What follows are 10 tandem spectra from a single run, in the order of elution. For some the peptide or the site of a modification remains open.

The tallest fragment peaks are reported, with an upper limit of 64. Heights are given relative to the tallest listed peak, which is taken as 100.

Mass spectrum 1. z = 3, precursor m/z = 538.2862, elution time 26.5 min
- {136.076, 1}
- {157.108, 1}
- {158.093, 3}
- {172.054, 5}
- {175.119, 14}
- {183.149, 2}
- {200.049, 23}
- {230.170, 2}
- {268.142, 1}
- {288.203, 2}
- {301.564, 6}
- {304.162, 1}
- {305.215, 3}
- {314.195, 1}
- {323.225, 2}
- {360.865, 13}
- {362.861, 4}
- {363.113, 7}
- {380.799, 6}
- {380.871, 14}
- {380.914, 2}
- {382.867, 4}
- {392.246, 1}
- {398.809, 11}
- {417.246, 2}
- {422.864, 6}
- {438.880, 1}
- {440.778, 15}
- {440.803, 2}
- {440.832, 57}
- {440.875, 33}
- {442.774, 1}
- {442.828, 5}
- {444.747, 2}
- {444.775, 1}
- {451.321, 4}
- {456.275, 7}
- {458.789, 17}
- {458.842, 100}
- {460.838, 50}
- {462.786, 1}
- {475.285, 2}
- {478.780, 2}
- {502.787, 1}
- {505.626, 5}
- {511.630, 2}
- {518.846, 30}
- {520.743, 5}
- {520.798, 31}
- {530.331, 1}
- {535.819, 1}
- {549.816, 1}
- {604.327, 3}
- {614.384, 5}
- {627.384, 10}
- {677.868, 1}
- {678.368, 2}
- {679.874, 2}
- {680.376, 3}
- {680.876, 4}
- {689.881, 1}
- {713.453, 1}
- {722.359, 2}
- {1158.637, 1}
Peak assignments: y1 = 175.119; y2 = 304.162; y3 = 417.246; y4 = 530.331; y5 = 627.384; y5^2 = 314.195; y7^2 = 456.275; y8^2 = 520.798; b1 = 392.246; y1-18 = 157.108; y1-17 = 158.093; b2-98 = 475.285; b3-98 = 604.327; b5-98^2 = 444.747; b7-98^2 = 549.816; precursor-98^3 = 505.626; whole tag = 305.215
Ranking:
- (tmtpro)-ST(ph)EQRPLLER [0.70]
- (tmtpro)-S(ph)TEQRPLLER [0.25]
Same sequence; the site is what is uncertain.

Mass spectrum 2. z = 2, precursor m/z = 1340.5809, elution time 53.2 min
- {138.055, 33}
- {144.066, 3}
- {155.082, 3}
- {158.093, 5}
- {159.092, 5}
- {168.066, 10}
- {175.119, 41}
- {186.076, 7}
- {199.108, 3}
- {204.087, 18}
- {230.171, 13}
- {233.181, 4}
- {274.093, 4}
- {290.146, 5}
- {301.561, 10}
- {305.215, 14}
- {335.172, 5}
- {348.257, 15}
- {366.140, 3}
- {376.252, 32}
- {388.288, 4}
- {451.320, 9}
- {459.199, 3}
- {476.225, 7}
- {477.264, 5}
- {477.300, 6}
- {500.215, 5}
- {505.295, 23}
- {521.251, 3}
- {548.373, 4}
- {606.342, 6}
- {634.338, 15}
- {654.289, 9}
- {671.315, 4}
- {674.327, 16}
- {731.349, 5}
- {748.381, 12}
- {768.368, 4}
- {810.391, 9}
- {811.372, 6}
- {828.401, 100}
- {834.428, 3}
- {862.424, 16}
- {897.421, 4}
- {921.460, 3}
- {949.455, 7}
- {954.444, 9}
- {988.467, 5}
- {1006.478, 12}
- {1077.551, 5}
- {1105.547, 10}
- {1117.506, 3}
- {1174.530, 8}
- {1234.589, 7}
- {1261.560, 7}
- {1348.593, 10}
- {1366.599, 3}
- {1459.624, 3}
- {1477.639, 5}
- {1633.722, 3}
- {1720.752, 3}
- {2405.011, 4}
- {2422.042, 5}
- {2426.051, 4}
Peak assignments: y1 = 175.119; y2 = 290.146; y3 = 476.225; y5 = 674.327; y6 = 731.349; y7 = 828.401; b1 = 376.252; b2 = 505.295; b3 = 634.338; b4 = 748.381; b5 = 862.424; b6 = 949.455; b7 = 1006.478; b8 = 1105.547; b9 = 1234.589; y1-17 = 158.093; y3-17 = 459.199; y7-18 = 810.391; y7-17 = 811.372; y8-98 = 897.421; y9-98 = 954.444; y10-98 = 1117.506; y11-98 = 1174.530; y12-98 = 1261.560; y13-98 = 1348.593; y14-98 = 1477.639; y16-98 = 1633.722; y17-98 = 1720.752; b7-18 = 988.467; a1 = 348.257; a2 = 477.300; a3 = 606.342; a5 = 834.428; a6 = 921.460; a8 = 1077.551; int. PG = 155.082; int. PT = 199.108; int. PTWD = 500.215; int. PGPTWD = 654.289; immonium W = 159.092; whole tag = 305.215
Ranking:
- (tmtpro)-AEENNSGVESSGYGS(ph)PGPTWDR [0.99]
Order not shown by the fragments: S10-S15, P18-T19

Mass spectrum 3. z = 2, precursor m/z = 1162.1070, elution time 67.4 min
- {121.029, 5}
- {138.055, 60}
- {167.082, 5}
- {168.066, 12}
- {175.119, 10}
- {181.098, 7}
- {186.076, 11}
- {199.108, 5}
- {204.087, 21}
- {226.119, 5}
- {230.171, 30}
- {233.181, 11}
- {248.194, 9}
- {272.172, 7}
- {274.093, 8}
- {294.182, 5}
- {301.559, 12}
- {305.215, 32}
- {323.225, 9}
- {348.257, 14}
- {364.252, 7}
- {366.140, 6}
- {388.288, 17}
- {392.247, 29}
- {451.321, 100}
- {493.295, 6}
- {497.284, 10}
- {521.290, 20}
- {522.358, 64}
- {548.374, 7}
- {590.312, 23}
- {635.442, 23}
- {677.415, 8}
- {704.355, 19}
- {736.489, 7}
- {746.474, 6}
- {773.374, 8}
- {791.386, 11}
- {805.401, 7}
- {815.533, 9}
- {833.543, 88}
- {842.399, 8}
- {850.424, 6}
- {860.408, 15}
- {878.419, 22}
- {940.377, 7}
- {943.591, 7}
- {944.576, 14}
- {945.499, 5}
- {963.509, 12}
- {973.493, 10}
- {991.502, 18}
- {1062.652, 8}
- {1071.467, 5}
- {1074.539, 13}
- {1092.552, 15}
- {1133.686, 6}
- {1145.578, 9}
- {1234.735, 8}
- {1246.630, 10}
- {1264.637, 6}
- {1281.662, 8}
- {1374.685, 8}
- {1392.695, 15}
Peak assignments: y1 = 451.321; y2 = 522.358; y3 = 635.442; y4 = 736.489; y5 = 833.543; y7 = 1062.652; y8 = 1133.686; y9 = 1234.735; b1 = 392.247; b2 = 521.290; y5-18 = 815.533; y6-18 = 943.591; y6-17 = 944.576; b3-98 = 590.312; b4-98 = 704.355; b5-98 = 791.386; b6-98 = 878.419; b7-98 = 991.502; b7-18 = 1071.467; b8-98 = 1092.552; b10-98 = 1264.637; b11-98 = 1392.695; a1 = 364.252; a2 = 493.295; int. PT-18 = 181.098; int. PT = 199.108; int. QP = 226.119; whole tag = 305.215
Ranking:
- (tmtpro)-SES(ph)NSSITATQPTLAK(tmtpro) [0.75]
- (tmtpro)-SESNS(ph)SITATQPTLAK(tmtpro) [0.20]
Same sequence; the site is what is uncertain.

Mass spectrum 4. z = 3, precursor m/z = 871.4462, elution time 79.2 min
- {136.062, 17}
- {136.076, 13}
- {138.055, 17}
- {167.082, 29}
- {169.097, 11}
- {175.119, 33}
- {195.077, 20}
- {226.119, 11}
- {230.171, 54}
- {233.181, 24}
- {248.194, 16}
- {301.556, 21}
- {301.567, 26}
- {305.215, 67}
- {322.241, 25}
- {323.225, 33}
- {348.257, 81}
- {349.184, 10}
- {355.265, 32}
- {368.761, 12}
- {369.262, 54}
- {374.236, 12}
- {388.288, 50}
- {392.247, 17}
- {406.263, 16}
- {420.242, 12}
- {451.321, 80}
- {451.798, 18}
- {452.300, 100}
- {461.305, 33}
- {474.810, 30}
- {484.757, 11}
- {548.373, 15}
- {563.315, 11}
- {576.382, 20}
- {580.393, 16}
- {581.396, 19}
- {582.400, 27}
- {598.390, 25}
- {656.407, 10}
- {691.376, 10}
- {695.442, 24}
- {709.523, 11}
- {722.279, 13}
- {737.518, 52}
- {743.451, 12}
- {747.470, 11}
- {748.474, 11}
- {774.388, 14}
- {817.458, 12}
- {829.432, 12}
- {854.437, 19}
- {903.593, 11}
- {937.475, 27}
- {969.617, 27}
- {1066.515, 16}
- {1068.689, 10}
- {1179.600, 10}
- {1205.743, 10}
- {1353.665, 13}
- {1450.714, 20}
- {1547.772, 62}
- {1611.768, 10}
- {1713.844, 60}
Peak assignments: y1 = 175.119; y3 = 349.184; y5 = 563.315; y6 = 691.376; y7 = 854.437; y14 = 1611.768; b1 = 737.518; b1^2 = 369.262; y8-64 = 937.475; y9-64 = 1066.515; y10-64 = 1179.600; y12-64 = 1353.665; y13-64 = 1450.714; y14-64 = 1547.772; b3-98 = 903.593; b3-98^2 = 452.300; a1 = 709.523; immonium Y = 136.076; whole tag = 305.215
Ranking:
- (tmtpro)-K(tmtpro)PS(ph)PPSSLEM(ox)YQTLSSR [0.90]
Order not shown by the fragments: P2-S3, P4-M10, T13-L14

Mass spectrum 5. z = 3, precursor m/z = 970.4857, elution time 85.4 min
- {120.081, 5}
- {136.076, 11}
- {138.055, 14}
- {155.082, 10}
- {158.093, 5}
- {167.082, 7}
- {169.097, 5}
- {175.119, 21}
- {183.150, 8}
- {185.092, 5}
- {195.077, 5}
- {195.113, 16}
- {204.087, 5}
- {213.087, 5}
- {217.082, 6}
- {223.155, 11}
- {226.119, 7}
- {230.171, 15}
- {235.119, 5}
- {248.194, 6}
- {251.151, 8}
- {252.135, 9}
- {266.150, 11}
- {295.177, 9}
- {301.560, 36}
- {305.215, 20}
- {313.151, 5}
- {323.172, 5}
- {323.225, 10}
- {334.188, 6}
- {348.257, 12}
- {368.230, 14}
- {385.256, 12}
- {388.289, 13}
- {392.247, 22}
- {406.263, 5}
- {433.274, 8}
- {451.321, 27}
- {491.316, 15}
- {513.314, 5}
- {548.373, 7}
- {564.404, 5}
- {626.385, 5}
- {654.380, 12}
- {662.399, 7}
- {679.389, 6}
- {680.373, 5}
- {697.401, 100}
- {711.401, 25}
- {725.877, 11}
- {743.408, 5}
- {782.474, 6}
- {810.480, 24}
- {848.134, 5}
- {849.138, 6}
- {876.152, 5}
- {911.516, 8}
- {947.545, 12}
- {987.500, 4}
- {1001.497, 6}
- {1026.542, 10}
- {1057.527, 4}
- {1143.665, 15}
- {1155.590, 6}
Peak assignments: y1 = 175.119; y3 = 385.256; y4 = 513.314; y6 = 697.401; y8 = 947.545; y10 = 1143.665; b1 = 392.247; b2 = 491.316; b3 = 654.380; b4 = 711.401; b6 = 911.516; b7 = 1026.542; b8 = 1155.590; y1-17 = 158.093; y3-17 = 368.230; y6-18 = 679.389; y6-17 = 680.373; b16-98^2 = 1001.497; a3 = 626.385; int. PS-18 = 167.082; int. PS = 185.092; int. TD = 217.082; int. HI-28 = 223.155; int. QP = 226.119; int. HI = 251.151; int. PSQ = 313.151; int. PVH = 334.188; immonium Y = 136.076; whole tag = 305.215
Ranking:
- (tmtpro)-SVYGVTDETQSQS(ph)PVHIPSQPIR [0.80]
- (tmtpro)-SVYGVTDETQS(ph)QSPVHIPSQPIR [0.10]
- (tmtpro)-SVYGVTDET(ph)QSQSPVHIPSQPIR [0.05]
Same sequence; the site is what is uncertain.

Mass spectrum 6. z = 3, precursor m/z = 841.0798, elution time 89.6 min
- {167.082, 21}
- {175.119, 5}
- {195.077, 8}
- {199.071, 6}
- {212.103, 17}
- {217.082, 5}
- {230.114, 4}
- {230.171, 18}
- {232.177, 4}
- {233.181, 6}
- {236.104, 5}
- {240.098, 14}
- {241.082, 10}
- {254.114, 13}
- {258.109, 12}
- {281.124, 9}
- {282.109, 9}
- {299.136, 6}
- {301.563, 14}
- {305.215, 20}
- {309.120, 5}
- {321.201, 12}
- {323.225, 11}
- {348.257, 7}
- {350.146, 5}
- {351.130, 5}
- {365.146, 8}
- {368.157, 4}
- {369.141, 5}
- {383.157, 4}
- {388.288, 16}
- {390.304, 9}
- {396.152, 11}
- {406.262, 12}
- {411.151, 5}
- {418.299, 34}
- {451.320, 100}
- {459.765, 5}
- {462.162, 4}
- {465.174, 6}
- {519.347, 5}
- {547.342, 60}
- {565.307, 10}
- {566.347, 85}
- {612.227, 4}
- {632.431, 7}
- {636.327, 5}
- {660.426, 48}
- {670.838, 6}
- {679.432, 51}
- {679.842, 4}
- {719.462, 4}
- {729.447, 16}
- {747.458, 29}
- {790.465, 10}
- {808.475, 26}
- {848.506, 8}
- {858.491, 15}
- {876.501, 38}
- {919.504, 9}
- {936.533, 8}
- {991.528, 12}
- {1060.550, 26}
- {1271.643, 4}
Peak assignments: y1 = 451.320; y2 = 566.347; y3 = 679.432; y4 = 808.475; y5 = 936.533; b1 = 418.299; b2 = 547.342; b3 = 660.426; b4 = 747.458; b5 = 876.501; b6 = 991.528; y4-18 = 790.465; y5-17 = 919.504; y5-18^2 = 459.765; b4-18 = 729.447; b5-18 = 858.491; b7-98 = 1060.550; b9-98 = 1271.643; a1 = 390.304; a2 = 519.347; a3 = 632.431; a4 = 719.462; a5 = 848.506; int. SE-18 = 199.071; int. PN = 212.103; int. SE = 217.082; int. EQ-28 = 230.114; int. EQ-18 = 240.098; int. EQ = 258.109; int. PNS-18 = 281.124; int. PNS = 299.136; whole tag = 305.215
Ranking:
- (tmtpro)-LELSEDS(ph)PNSEQELDK(tmtpro) [0.98]
Order not shown by the fragments: S7-E11

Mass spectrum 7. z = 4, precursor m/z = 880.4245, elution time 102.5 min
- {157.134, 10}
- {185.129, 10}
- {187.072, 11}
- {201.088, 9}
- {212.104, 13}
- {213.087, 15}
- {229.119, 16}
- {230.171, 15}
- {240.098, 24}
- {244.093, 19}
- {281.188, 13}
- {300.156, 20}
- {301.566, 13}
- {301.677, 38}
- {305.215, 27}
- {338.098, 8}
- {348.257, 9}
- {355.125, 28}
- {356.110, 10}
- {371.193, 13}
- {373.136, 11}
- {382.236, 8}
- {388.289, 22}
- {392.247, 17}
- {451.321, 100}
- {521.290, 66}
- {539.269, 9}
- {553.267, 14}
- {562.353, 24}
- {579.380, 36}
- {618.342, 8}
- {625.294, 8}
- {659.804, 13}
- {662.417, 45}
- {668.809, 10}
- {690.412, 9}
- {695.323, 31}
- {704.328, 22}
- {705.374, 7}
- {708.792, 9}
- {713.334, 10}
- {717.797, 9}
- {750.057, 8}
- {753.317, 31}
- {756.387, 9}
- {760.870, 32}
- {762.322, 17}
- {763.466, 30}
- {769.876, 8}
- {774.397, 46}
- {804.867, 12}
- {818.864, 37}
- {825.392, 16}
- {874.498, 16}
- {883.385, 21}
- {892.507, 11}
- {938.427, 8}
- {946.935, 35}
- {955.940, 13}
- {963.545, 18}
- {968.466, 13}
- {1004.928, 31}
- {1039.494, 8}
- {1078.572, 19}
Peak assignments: y1 = 451.321; y2 = 579.380; b1 = 392.247; b2 = 521.290; b3 = 618.342; b4 = 705.374; b12^2 = 762.322; b13^2 = 818.864; b14^2 = 883.385; b16^2 = 1004.928; y2-17 = 562.353; y3-18 = 662.417; y4-64 = 763.466; y5-64 = 892.507; y6-64 = 963.545; y7-64 = 1078.572; b5-98 = 774.397; b11-18^2 = 717.797; b12-98^2 = 713.334; b12-18^2 = 753.317; b13-98^2 = 769.876; b16-98^2 = 955.940; int. AI-28 = 157.134; int. AI = 185.129; int. DA = 187.072; int. AE = 201.088; int. PD = 213.087; int. DL = 229.119; int. QD = 244.093; int. DLA = 300.156; int. EQD-18 = 355.125; int. IEQ = 371.193; int. EQD = 373.136; whole tag = 305.215
Ranking:
- (tmtpro)-SEPSS(ph)PDHGSSAIEQDLAALDAEM(ox)TQK(tmtpro) [0.85]
Order not shown by the fragments: S5-A12, Q15-D16, L17-T25

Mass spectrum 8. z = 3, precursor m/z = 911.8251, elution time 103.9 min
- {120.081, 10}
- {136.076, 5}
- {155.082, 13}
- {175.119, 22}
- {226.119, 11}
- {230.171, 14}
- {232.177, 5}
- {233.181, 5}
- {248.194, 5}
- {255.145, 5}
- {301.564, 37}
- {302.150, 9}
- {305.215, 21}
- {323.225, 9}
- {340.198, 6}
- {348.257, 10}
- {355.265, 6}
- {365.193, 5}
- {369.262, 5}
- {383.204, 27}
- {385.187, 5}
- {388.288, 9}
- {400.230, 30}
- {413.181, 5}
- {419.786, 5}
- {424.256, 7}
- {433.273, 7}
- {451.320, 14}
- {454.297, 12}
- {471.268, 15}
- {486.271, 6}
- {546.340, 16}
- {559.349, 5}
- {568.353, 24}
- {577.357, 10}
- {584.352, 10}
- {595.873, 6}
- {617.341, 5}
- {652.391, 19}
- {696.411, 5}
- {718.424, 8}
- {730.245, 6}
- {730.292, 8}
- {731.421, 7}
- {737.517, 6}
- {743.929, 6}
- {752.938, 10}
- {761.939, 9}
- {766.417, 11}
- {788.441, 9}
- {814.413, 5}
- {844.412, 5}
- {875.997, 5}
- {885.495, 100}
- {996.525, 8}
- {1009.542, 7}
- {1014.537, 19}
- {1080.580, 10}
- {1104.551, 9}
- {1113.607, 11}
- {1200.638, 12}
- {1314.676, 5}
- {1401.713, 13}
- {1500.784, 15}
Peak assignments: y1 = 175.119; y4 = 400.230; y5 = 471.268; y6 = 584.352; y7 = 731.421; y8 = 788.441; y9 = 885.495; y10 = 1014.537; y11 = 1113.607; y12 = 1200.638; y13 = 1314.676; y14 = 1401.713; y15 = 1500.784; b1 = 737.517; b1^2 = 369.262; b2^2 = 419.786; b5^2 = 617.341; y4-17 = 383.204; y10-18 = 996.525; b3-98^2 = 454.297; b5-98^2 = 568.353; b8-98^2 = 718.424; b9-98^2 = 761.939; b11-98^2 = 875.997; int. PG = 155.082; int. APG = 226.119; int. PGF = 302.150; int. PGFLA = 486.271; immonium F = 120.081; whole tag = 305.215
Ranking:
- (tmtpro)-K(tmtpro)TS(ph)LDVSNSVEPGFLAPGAR [0.95]
Order not shown by the fragments: S3-D5, P17-A19

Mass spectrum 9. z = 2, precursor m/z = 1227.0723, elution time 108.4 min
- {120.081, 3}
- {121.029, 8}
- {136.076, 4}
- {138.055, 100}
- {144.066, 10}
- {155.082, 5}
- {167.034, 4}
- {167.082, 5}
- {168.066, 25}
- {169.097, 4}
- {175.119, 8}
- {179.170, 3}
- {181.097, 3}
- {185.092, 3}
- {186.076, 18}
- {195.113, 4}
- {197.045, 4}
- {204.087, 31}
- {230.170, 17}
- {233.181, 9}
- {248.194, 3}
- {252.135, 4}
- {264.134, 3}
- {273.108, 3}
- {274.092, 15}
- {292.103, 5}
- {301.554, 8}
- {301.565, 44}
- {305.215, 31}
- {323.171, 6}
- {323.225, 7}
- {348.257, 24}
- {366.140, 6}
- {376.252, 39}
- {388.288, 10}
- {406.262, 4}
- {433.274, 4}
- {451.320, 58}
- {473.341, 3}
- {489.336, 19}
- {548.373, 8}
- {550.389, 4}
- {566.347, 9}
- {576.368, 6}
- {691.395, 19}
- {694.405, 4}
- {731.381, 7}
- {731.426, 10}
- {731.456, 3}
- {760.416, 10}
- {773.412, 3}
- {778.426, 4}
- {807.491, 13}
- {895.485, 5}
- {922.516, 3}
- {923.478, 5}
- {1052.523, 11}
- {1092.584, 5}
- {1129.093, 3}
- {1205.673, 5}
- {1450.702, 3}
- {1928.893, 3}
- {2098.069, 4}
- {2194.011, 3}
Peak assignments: y1 = 451.320; y2 = 566.347; y3 = 694.405; y4 = 807.491; y5 = 922.516; b1 = 376.252; b2 = 489.336; b3 = 576.368; b4 = 691.395; y7-98 = 1092.584; y8-98 = 1205.673; b5-98 = 760.416; b6-98 = 923.478; b7-98 = 1052.523; a1 = 348.257; a3 = 548.373; immonium Y = 136.076; whole tag = 305.215
Ranking:
- (tmtpro)-ALSDS(ph)YELS(ph)TDLQDK(tmtpro) [0.60]
- (tmtpro)-ALSDS(ph)YELST(ph)DLQDK(tmtpro) [0.35]
Same sequence; the site is what is uncertain.

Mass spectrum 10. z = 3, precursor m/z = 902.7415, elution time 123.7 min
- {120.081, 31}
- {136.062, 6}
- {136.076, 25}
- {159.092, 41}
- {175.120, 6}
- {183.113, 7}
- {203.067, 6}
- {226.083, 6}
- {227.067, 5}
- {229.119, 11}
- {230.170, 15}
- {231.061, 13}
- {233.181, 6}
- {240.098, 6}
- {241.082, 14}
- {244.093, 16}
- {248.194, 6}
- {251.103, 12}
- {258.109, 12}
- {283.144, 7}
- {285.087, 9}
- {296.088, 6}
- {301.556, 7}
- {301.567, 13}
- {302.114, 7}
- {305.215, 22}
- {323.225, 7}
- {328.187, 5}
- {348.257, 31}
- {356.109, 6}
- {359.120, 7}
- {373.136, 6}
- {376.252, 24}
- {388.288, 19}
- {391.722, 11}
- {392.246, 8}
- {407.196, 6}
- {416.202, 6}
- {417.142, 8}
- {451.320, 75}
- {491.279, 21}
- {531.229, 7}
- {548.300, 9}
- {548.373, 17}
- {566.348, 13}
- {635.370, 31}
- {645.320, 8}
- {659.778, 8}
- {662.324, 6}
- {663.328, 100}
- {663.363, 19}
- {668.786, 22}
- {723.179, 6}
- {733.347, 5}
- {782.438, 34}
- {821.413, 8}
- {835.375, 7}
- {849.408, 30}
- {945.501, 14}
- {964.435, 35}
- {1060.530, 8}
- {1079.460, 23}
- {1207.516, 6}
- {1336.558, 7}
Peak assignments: y1 = 451.320; y2 = 566.348; y3 = 733.347; b1 = 376.252; b2 = 491.279; b3 = 548.300; b4 = 663.328; b5 = 849.408; b6 = 964.435; b7 = 1079.460; b8 = 1207.516; b9 = 1336.558; y3-98 = 635.370; y4-98 = 782.438; y4-98^2 = 391.722; y5-98 = 945.501; y6-98 = 1060.530; b4-18 = 645.320; a1 = 348.257; a5 = 821.413; int. DD-28 = 203.067; int. EV = 229.119; int. DD = 231.061; int. QE-18 = 240.098; int. DQ = 244.093; int. QE = 258.109; int. DW = 302.114; int. VLD = 328.187; int. DDQ = 359.120; int. DQE = 373.136; int. DWD = 417.142; immonium F = 120.081; immonium Y = 136.076; immonium W = 159.092; whole tag = 305.215
Ranking:
- (tmtpro)-ADGDWDDQEVLDYFS(ph)DK(tmtpro) [0.99]
Order not shown by the fragments: V10-F14

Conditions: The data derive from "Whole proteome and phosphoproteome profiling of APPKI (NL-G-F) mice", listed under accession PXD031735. Sample organism: Mus musculus. Brains lysed, digested, labeled with 16 TMT tags and pooled; basic pH RP fractionation, 95% phosphopeptide enrichment and 5% whole proteome; nano-LC 2.5 h (proteome) or 4 h (phospho) gradient on Q Exactive HF. Experimental condition: material: brain. Protein digestion was performed with trypsin. Run on Q Exactive HF, fragmented with HCD.